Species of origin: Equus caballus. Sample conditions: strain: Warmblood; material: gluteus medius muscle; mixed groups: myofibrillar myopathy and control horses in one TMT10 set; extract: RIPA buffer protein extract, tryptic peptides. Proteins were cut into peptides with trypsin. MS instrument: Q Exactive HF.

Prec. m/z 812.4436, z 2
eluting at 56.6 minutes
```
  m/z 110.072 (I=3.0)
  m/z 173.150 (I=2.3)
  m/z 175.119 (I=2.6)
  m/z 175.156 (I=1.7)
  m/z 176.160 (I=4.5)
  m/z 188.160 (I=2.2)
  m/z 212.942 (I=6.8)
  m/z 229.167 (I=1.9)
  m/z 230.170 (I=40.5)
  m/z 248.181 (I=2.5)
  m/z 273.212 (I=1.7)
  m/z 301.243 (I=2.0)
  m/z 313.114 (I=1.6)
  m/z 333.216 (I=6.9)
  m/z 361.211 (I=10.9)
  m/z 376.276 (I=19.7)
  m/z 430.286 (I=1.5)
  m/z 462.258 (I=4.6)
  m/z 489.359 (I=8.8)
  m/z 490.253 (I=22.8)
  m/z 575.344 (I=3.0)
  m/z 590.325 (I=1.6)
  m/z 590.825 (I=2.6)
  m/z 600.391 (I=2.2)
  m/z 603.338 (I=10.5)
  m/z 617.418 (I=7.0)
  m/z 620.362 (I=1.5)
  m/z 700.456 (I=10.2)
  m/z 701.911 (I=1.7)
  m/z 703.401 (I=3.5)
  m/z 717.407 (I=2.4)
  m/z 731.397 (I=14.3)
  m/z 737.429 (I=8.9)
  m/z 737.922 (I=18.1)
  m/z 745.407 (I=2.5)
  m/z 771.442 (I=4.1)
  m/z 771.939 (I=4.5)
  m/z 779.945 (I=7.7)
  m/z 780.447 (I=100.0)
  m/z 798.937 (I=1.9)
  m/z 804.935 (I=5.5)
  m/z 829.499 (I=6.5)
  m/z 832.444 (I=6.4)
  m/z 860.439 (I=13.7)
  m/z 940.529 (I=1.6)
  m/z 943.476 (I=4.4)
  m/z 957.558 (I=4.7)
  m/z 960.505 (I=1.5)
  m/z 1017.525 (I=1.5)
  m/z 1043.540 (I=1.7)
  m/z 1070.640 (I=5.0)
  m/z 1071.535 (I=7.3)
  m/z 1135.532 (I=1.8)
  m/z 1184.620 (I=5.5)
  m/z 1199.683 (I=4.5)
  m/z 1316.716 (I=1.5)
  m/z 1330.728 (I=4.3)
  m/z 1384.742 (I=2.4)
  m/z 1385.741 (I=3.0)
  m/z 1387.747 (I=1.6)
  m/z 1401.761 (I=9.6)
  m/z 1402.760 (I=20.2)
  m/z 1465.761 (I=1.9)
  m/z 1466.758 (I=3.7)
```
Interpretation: [TMT6plex]-MEIQEM[Oxidation]QLK[TMT6plex] (prob. 50%); [TMT6plex]-MELQEM[Oxidation]QLK[TMT6plex] (prob. 50%)
Identified fragments, taking the likeliest candidate: {"230.170": "tag ion", "333.216": "a1+", "361.211": "b1+", "376.276": "y1+", "462.258": "a2+", "489.359": "y2+", "490.253": "b2+", "575.344": "a3+", "600.391": "y3-NH3+", "603.338": "b3+", "617.418": "y3+", "700.456": "y4-CH4SO+", "703.401": "a4+", "731.397": "b4+", "780.447": "precursor-CH4SO++", "829.499": "y5-CH4SO+", "832.444": "a5+", "860.439": "b5+", "943.476": "b6-CH4SO+", "957.558": "y6-CH4SO+", "1070.640": "y7-CH4SO+", "1071.535": "b7-CH4SO+", "1135.532": "b7+", "1184.620": "b8-CH4SO+", "1199.683": "y8-CH4SO+"}